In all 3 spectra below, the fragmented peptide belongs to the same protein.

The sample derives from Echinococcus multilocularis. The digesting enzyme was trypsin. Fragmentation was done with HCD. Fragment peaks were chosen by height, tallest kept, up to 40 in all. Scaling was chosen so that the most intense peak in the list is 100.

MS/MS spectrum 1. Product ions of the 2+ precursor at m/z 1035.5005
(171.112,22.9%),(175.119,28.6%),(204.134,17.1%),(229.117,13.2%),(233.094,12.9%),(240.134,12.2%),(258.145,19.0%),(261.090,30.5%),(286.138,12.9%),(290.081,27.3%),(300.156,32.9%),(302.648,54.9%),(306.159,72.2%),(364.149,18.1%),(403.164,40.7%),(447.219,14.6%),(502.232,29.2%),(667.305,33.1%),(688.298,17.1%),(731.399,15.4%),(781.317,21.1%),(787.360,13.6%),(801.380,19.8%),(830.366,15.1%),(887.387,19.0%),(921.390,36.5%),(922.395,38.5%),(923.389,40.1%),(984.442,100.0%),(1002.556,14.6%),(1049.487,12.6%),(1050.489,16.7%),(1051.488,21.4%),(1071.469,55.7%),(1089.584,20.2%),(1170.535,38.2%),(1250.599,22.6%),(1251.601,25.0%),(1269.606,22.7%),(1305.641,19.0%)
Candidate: LGEVC[+57.0215]ELVVSPGYGYQDGK - 99%
What each peak is: 171.11 = b2 | 204.13 = y2 | 286.14 = int. GEV | 300.16 = b3 | 403.16 = int. C[+57.0215]EL | 447.22 = y4 | 502.23 = int. VC[+57.0215]EL | 667.31 = y6 | 688.30 = b6 | 801.38 = b7 | 830.37 = y7 | 887.39 = y8 | 984.44 = y9 | 1071.47 = y10 | 1170.54 = y11 | 1251.60 = y12-H2O | 1269.61 = y12

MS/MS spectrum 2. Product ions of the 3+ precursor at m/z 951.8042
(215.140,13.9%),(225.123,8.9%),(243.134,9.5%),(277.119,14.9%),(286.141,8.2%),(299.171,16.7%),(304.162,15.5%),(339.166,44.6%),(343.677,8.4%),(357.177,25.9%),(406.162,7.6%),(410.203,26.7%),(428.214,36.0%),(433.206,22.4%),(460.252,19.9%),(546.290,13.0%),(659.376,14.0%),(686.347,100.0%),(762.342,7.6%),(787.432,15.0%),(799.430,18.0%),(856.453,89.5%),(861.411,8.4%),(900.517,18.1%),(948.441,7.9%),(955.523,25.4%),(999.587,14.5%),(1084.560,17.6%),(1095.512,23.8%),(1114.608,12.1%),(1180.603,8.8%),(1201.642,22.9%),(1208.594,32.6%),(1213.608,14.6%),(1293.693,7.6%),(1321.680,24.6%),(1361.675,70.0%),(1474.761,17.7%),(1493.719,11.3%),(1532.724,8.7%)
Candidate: VFEDRDVSFLIGDFEEVGLPEGLDR - 99%
What each peak is: 277.12 = int. FE | 286.14 = int. IGD | 343.68 = y6^2 | 406.16 = int. FEE | 460.25 = y4 | 686.35 = y6 | 762.34 = b6 | 799.43 = y7 | 856.45 = y8 | 861.41 = b7 | 948.44 = b8 | 955.52 = y9 | 1084.56 = y10 | 1095.51 = b9 | 1180.60 = a10 | 1208.59 = b10 | 1213.61 = y11 | 1293.69 = a11 | 1321.68 = b11 | 1361.68 = b12-NH3 | 1493.72 = b13 | 1532.72 = y14
Probable second peptide in the scan: ELNAIC[+57.0215]SDVLQLIEER/2 at m/z 951.49, with 243.13 = b2 | 304.16 = y2 | 357.18 = b3 | 428.21 = b4 | 433.21 = y3 | 546.29 = y4 | 659.38 = y5 | 787.43 = y6 | 900.52 = y7 | 999.59 = y8 | 1114.61 = y9 | 1201.64 = y10 | 1474.76 = y12

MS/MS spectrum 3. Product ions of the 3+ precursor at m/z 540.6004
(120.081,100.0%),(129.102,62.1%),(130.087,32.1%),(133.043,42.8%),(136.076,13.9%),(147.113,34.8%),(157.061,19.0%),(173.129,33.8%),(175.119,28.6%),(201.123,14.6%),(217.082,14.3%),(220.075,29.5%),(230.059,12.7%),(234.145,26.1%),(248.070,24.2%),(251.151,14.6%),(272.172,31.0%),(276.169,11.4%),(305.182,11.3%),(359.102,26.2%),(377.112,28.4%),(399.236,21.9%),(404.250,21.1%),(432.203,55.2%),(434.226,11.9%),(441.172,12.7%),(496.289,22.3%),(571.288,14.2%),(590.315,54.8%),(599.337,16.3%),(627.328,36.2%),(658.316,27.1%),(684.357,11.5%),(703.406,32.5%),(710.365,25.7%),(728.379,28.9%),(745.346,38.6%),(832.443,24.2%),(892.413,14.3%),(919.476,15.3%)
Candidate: IREPMTFSSHESAK - 99%
What each peak is: 120.08 = immonium F | 129.10 = y1-H2O | 130.09 = y1-NH3 | 147.11 = y1 | 201.12 = y2-NH3 | 305.18 = y3 | 399.24 = b3 | 434.23 = y4 | 441.17 = int. SSHE | 496.29 = b4 | 571.29 = y5 | 599.34 = a5 | 627.33 = b5 | 658.32 = y6 | 710.37 = b6-H2O | 728.38 = b6 | 745.35 = y7 | 892.41 = y8
Probable second peptide in the scan: C[+57.0215]SEIGEGLSK/2 at m/z 540.26, with 234.15 = y2 | 248.07 = b2 | 377.11 = b3 | 404.25 = y4 | 590.32 = y6 | 832.44 = y8 | 919.48 = y9

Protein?
peptidylprolyl isomerase (EmuJ_001186200, A0A068XYL6).

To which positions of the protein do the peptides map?
LGEVCELVVSPGYGYQDGK (91-109), VFEDRDVSFLIGDFEEVGLPEGLDR (165-189), IREPMTFSSHESAK (204-217).

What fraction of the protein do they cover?
13% of the sequence (58 out of 434 residues).